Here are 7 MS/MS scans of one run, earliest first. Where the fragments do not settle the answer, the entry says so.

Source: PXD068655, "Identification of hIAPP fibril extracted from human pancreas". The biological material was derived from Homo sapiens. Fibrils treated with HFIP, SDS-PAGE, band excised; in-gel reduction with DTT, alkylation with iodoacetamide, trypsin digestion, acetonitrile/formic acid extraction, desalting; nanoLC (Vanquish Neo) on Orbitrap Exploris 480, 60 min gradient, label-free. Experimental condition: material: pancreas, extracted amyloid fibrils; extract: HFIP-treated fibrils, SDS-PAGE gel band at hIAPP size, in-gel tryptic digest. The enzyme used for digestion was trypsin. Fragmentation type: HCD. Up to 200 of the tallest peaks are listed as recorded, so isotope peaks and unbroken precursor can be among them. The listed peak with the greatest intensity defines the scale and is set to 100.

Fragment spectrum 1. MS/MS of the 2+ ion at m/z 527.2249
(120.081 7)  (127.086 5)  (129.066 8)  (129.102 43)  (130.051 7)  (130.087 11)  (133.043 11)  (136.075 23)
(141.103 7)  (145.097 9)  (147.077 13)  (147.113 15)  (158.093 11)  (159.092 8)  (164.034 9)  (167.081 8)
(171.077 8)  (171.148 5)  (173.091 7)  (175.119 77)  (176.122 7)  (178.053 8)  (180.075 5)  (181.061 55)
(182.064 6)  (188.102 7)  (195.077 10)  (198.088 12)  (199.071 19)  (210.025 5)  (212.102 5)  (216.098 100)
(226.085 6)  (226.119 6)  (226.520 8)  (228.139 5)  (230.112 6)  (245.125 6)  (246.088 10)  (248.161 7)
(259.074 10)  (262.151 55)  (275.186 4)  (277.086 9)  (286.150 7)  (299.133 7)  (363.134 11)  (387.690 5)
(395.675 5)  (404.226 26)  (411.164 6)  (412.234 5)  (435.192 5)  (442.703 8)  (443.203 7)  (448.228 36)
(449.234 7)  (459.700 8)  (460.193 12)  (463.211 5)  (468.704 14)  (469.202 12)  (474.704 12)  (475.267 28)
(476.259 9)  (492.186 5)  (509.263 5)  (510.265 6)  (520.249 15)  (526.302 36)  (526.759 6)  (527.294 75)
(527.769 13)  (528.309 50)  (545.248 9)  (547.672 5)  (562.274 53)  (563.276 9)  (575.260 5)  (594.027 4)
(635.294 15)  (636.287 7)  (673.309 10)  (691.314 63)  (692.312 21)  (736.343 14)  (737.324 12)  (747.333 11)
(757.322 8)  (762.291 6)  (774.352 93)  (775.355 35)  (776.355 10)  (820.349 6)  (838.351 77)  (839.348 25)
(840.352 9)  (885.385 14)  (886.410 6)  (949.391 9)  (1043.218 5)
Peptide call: SQM[Oxidation]ENWSR, confident
Calculated mass: 1052.4345 Da; Observed mass: 1052.435 Da; Stretches of unproven order: S1-Q2
Labelled peaks:
y1-NH3 158.093
W immonium 159.092
y1 175.119
y1 isotope 176.122
a2 188.102
b2-H2O 198.088
b2-NH3 199.071
b2 216.098
y2-NH3 245.125
int M[Oxidation]E-H2O 259.074
y2 262.151
int M[Oxidation]E 277.086
b3-CH4SO 299.133
b3 363.134
y6-NH3++ 411.164
y3 448.228
y3 isotope 449.234
y7-H2O++ 474.704
y4-NH3 545.248
y4 562.274
y4 isotope 563.276
y5-H2O 673.309
y5 691.314
y5 isotope 692.312
y6-CH4SO 774.352
y6-CH4SO isotope 775.355
y6-CH4SO 2nd isotope 776.355
y6-H2O 820.349
y6 838.351
y6 isotope 839.348
y6 2nd isotope 840.352
y7-NH3 949.391

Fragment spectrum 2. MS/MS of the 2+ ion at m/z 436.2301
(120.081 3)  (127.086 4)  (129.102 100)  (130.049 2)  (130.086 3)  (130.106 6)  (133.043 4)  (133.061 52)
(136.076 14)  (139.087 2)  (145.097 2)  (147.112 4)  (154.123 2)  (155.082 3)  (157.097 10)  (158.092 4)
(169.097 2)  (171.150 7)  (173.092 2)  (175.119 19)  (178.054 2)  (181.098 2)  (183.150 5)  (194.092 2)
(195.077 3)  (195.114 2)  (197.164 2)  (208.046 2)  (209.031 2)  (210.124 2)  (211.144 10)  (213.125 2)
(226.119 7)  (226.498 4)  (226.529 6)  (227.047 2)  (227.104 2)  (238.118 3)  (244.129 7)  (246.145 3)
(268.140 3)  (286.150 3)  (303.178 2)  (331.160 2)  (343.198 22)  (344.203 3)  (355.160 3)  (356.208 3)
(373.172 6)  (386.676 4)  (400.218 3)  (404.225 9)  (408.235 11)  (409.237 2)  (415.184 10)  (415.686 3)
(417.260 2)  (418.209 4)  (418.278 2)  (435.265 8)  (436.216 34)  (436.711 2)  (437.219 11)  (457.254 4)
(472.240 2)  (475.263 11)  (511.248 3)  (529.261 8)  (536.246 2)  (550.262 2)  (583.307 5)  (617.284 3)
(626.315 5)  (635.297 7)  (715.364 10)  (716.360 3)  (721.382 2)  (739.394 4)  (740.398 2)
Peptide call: GVDKEPLN, fairly confident
Calculated mass: 870.4447 Da; Observed mass: 870.446 Da; Stretches of unproven order: G1-V2, D3-K4
Labelled peaks:
a2 129.102
a2 isotope 130.106
y1 133.061
b2-H2O 139.087
b2 157.097
int PL-CO 183.150
int PL 211.144
int EP 227.104
a3 244.129
y2 246.145
y3 343.198
y3 isotope 344.203
int DKE-H2O 355.160
int DKE 373.172
b4 400.218
y4 472.240
b5-H2O 511.248
b5 529.261
y5-NH3 583.307
b6 626.315
y6 715.364
b7-H2O 721.382
b7 739.394
b7 isotope 740.398

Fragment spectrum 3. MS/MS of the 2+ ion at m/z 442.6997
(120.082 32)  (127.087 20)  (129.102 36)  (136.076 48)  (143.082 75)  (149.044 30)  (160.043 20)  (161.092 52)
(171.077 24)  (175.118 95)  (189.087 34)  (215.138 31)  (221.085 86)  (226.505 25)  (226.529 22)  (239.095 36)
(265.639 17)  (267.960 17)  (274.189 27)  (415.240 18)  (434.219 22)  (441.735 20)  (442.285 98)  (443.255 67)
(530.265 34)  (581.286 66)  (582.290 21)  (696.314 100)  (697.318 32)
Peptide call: STDFC[Carbamidomethyl]VR, confident
Calculated mass: 883.3858 Da; Observed mass: 883.385 Da; Stretches of unproven order: S1-T2
Labelled peaks:
F immonium 120.082
a2 161.092
b2-H2O 171.077
y1 175.118
b2 189.087
y2 274.189
y3 434.219
y4 581.286
y4 isotope 582.290
y5 696.314
y5 isotope 697.318

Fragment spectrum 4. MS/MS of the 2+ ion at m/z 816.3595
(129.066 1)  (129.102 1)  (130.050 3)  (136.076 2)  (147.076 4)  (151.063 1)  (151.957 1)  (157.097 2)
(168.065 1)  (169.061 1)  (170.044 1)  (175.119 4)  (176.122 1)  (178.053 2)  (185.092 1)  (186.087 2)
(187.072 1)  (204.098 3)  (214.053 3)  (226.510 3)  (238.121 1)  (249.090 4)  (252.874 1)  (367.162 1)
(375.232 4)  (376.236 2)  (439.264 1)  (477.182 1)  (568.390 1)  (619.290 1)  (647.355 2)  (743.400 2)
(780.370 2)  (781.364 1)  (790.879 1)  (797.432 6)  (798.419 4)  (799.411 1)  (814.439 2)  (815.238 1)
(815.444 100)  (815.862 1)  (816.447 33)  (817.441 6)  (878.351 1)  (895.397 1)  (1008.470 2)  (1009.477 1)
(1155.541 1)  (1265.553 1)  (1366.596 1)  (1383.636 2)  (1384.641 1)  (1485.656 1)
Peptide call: TM[Oxidation]NNFLDREQYGQ, confident
Calculated mass: 1630.7046 Da; Observed mass: 1630.704 Da; Stretches of unproven order: T1-M2, F5-L6, E9-Q10
Labelled peaks:
y1-H2O 129.066
y1-NH3 130.050
Y immonium 136.076
y1 147.076
b2-CH4SO 185.092
y2-H2O 186.087
y2-NH3 187.072
y2 204.098
b2 249.090
y3 367.162
b4 477.182
y6 780.370
y7-NH3 878.351
y7 895.397
b8 1008.470
b8 isotope 1009.477
y9 1155.541
b10 1265.553
y11-NH3 1366.596
y11 1383.636
y11 isotope 1384.641
b12 1485.656

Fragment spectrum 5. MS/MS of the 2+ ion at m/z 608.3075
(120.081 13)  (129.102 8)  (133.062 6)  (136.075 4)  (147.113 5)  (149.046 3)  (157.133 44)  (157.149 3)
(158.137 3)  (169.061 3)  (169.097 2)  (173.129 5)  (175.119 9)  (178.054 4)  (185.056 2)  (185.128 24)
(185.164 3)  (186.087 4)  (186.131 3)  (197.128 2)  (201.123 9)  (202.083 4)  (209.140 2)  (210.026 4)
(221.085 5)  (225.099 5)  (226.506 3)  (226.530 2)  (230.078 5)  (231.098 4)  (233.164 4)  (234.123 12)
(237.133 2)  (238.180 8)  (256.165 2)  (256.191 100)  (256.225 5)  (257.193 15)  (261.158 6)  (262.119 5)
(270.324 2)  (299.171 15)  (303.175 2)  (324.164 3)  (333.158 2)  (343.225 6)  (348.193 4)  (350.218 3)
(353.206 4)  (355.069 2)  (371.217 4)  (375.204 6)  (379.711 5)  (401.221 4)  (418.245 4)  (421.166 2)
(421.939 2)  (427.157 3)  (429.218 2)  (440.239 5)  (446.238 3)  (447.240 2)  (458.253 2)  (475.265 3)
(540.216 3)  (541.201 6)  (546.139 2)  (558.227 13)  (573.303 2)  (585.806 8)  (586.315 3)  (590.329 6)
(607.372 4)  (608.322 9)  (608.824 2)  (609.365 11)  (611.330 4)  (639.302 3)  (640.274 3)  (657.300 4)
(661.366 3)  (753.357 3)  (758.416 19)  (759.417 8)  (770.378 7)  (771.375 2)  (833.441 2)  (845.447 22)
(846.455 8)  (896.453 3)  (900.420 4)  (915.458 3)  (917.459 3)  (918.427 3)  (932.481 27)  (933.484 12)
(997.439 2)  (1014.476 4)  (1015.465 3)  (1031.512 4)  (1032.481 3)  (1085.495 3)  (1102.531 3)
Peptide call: LANFLVHSSNN, confident
Calculated mass: 1214.6044 Da; Observed mass: 1214.600 Da; Stretches of unproven order: S8-N10
Labelled peaks:
F immonium 120.081
y1 133.062
a2 157.133
a2 isotope 158.137
b2 185.128
b2 isotope 186.131
y2-NH3 230.078
b3 299.171
int VHS 324.164
int ANF 333.158
int LVH 350.218
int NFL 375.204
a4 418.245
y4 421.166
b4-NH3 429.218
b4 446.238
y5-H2O 540.216
y5-NH3 541.201
y5 558.227
y6-NH3 640.274
y6 657.300
y7-NH3 753.357
y7 770.378
y7 isotope 771.375
y8-NH3 900.420
y8 917.459
y9-NH3 1014.476
y10-NH3 1085.495
y10 1102.531

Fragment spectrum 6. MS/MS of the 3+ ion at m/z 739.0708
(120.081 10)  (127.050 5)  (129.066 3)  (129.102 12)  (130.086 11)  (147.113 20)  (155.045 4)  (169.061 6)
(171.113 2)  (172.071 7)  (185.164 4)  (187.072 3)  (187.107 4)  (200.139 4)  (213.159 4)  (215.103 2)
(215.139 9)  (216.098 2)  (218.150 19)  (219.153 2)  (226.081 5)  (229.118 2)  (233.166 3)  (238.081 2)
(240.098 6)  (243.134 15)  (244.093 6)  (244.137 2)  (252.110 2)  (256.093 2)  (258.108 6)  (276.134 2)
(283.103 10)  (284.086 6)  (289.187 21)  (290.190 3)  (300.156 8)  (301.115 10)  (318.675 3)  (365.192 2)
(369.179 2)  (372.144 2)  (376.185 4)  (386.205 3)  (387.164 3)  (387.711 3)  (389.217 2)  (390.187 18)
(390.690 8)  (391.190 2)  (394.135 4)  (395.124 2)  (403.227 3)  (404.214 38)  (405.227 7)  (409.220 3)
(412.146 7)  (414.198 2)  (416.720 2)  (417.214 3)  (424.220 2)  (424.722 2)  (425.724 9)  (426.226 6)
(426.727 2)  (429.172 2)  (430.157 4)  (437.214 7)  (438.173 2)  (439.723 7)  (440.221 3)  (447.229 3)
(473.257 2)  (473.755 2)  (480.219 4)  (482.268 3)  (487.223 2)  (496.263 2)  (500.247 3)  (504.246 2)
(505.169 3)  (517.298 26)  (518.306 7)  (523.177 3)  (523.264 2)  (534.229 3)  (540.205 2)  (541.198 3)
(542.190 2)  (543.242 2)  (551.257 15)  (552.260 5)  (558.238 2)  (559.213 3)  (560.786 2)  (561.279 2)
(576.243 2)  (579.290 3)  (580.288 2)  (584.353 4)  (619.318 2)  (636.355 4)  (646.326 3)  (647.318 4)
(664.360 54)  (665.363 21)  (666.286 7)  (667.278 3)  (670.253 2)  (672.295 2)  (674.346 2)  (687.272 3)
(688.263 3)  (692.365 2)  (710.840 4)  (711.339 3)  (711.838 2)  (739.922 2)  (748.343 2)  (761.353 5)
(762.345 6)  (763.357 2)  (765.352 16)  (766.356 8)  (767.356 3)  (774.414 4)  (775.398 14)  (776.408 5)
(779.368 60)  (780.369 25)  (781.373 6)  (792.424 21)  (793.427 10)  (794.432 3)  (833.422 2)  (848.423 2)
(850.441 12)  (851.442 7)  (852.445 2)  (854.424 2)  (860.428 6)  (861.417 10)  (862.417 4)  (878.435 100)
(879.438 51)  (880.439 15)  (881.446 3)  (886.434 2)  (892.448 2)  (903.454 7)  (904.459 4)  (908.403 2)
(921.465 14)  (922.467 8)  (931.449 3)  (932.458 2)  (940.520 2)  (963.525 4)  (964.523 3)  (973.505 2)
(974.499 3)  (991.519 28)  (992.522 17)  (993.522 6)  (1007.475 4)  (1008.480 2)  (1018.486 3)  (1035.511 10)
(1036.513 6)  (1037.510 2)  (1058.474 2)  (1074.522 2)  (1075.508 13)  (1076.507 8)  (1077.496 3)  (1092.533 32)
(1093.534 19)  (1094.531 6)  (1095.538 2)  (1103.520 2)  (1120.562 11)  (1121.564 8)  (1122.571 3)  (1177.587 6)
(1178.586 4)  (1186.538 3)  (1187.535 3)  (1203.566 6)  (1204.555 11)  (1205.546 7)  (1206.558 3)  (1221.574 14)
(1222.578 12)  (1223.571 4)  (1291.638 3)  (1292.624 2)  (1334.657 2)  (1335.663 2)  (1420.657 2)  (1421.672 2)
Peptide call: KFLVHNVKELEVLLMC[Carbamidomethyl]N[Deamidated]K, tentative
Observed mass: 2214.191 Da
Labelled peaks:
F immonium 120.081
y1-H2O 129.102
y1-NH3 130.086
y1 147.113
y6++ 390.187
y6++ isotope 390.690
y6++ 2nd isotope 391.190
y7++ 439.723
y7++ isotope 440.221
y8++ 504.246
y9++ 560.786
y5 666.286
y6-NH3 762.345
y6 779.368
y6 isotope 780.369
y6 2nd isotope 781.373
y7-NH3 861.417
y7-NH3 isotope 862.417
y7 878.435
y7 isotope 879.438
y7 2nd isotope 880.439
y7 3rd isotope 881.446
y8 1007.475
y8 isotope 1008.480
y9 1120.562
y9 isotope 1121.564
y9 2nd isotope 1122.571

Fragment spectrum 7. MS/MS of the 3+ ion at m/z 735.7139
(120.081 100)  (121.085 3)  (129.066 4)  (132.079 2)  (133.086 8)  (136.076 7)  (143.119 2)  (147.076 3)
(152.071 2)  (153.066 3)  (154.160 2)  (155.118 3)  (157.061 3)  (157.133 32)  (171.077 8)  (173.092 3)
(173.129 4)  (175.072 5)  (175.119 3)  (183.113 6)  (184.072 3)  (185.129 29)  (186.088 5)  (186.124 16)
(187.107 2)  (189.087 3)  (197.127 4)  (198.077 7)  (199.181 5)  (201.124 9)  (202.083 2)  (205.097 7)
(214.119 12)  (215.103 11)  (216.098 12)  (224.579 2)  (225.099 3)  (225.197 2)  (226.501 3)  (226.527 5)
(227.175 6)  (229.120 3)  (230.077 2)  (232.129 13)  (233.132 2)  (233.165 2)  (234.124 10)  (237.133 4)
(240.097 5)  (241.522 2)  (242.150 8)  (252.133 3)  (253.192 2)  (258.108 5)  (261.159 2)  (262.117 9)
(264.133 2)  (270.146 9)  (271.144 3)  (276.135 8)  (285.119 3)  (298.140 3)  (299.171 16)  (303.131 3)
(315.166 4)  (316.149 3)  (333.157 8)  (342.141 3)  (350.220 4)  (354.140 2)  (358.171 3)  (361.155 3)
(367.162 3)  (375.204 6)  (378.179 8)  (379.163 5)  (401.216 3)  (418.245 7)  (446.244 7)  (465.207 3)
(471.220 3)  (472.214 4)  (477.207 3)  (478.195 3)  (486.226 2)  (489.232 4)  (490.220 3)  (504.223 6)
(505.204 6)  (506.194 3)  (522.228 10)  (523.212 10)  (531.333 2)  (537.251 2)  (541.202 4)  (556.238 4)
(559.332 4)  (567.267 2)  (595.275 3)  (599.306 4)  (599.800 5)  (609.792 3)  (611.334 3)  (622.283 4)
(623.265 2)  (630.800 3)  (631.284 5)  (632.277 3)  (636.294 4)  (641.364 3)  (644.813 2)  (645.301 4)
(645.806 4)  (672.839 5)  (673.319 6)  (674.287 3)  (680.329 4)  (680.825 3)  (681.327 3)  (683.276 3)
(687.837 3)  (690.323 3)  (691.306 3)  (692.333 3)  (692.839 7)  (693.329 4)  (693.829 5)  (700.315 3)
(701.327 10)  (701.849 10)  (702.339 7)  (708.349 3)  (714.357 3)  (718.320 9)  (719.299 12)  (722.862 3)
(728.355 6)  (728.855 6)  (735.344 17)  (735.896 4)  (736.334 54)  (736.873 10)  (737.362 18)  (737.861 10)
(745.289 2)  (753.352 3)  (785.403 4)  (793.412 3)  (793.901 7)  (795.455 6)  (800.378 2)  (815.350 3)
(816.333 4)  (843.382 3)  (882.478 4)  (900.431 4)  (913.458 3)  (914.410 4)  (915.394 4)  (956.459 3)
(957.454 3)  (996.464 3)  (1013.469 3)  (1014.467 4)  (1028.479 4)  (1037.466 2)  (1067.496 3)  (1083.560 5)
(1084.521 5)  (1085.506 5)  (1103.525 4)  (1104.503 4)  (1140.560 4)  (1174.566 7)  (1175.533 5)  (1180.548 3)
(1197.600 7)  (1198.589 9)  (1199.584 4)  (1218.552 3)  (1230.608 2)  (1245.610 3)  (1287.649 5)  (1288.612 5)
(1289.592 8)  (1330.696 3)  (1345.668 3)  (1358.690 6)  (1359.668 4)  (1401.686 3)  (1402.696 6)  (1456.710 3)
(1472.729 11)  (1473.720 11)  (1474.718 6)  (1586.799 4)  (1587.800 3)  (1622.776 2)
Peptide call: LANFLVHSSNNFGAILSSTNV, confident
Calculated mass: 2204.1226 Da; Observed mass: 2204.120 Da; Stretches of unproven order: L1-A2, V6-H7, S9-N10, L16-T19, N20-V21
Labelled peaks:
F immonium 120.081
F immonium isotope 121.085
a2 157.133
b2 185.129
y2-H2O 214.119
y2-NH3 215.103
y2 232.129
y2 isotope 233.132
int GAI 242.150
int FGA 276.135
int STN-H2O 285.119
b3 299.171
int STN 303.131
y3-H2O 315.166
y3-NH3 316.149
int ANF 333.157
int LVH 350.220
int NFL 375.204
a4 418.245
b4 446.244
y5-H2O 489.232
y5-NH3 490.220
a5 531.333
b5 559.332
b11++ 599.306
b6-NH3 641.364
b12++ 672.839
b13-NH3++ 692.839
b14-NH3++ 728.355
b14-NH3++ isotope 728.855
b15++ 793.412
b7 795.455
b8 882.478
b10 1083.560
b11 1197.600
b13 1401.686
b14 1472.729
b14 isotope 1473.720
b14 2nd isotope 1474.718